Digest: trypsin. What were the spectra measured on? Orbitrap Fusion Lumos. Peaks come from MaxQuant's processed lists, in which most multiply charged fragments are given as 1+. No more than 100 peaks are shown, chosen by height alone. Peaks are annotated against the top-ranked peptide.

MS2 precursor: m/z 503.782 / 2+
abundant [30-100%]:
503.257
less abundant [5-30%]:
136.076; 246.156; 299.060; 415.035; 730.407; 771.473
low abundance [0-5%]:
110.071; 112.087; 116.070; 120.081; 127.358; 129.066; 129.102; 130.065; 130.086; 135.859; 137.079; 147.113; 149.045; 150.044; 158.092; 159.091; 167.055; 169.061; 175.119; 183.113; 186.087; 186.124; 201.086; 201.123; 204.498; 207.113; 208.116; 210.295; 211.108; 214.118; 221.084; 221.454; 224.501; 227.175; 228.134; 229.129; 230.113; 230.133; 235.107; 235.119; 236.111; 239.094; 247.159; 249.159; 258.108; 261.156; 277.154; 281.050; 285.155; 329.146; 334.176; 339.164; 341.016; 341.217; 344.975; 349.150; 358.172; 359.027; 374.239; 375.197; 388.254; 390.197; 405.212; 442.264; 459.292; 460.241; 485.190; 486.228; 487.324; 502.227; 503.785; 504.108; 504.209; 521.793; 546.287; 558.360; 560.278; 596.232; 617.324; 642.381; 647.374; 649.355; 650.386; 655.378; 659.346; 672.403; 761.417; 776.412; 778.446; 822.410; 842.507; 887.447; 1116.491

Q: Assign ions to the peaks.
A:
ion	m/z
y1	175.119
y2	246.156
y3	375.197
y5	617.324
y6	730.407
b2	277.154
y1-NH3	158.092
y2-NH3	229.129
y3-NH3	358.172
a2	249.159
Imm-R-NH3	112.087
Imm-Y	136.076
Imm-Y isotope	137.079
y2-NH3 isotope	230.133
y2 isotope	247.159

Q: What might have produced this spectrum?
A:
1. YLLEIEAR (confidence 95%)

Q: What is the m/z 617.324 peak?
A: mz=617.324; ion=y5; description=the last 5 residues (EIEAR), charge 1+

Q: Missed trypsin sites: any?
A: Zero missed sites.

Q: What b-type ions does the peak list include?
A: b2.

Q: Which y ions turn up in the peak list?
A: y1, y2, y3, y5 and y6.